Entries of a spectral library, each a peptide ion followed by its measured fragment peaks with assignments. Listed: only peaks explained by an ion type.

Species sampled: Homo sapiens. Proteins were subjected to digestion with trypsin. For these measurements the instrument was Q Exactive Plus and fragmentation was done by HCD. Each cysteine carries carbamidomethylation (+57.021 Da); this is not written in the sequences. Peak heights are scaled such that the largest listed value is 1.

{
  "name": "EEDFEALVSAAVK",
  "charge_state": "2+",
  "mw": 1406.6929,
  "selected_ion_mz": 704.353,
  "ms2": [[102.055, 0.18, "a1"], [120.081, 1.00, "F immonium"], [129.102, 0.25, "y1-H2O"], [147.113, 0.16, "y1"], [231.096, 0.22, "a2"], [241.081, 0.27, "b2-H2O"], [259.092, 0.25, "b2"], [277.118, 0.18, "internal-FE"], [356.107, 0.43, "b3-H2O"], [374.120, 0.13, "b3"], [475.285, 0.28, "y5"], [574.356, 0.43, "y6"], [687.444, 0.26, "y7"], [758.477, 0.76, "y8"], [887.511, 0.31, "y9"], [1149.596, 0.17, "y11"]]
}
Estimated confidence: confident, 99%

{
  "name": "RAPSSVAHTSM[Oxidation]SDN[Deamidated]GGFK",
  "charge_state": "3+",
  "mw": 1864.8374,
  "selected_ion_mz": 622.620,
  "ms2": [[110.071, 1.00, "H immonium"], [112.087, 0.12, "R-NH3 immonium"], [120.081, 0.33, "F immonium"], [129.102, 0.85, "y1-H2O"], [130.086, 0.36, "y1-NH3"], [147.113, 0.54, "y1"], [240.135, 0.06, "internal-SVA-H2O"], [258.144, 0.05, "internal-SVA"], [294.180, 0.08, "y2"], [403.716, 0.24, "b8^2+"], [408.224, 0.27, "y4"], [454.241, 0.17, "b9^2+"], [488.757, 0.06, "b10-H2O^2+"], [497.754, 0.05, "b10^2+"], [499.260, 0.10, "b5"], [523.249, 0.12, "y5"], [570.333, 0.07, "a6"], [571.263, 0.06, "b11^2+"], [598.328, 0.27, "b6"], [601.283, 0.15, "parent-CH4SO^3+"], [616.613, 0.14, "parent-H2O^3+"], [641.374, 0.27, "a7"], [669.367, 0.71, "b7"], [725.308, 0.09, "y7"], [729.814, 0.06, "b14^2+"], [786.834, 0.11, "b16^2+"], [806.418, 0.09, "b8"], [808.346, 0.07, "y8-CH4SO"], [872.347, 0.06, "y8"], [895.376, 0.23, "y9-CH4SO"], [941.378, 0.05, "y9-H2O"], [959.361, 0.09, "y9"], [996.427, 0.19, "y10-CH4SO"], [1060.414, 0.13, "y10"]]
}
Estimated confidence: confident, 99%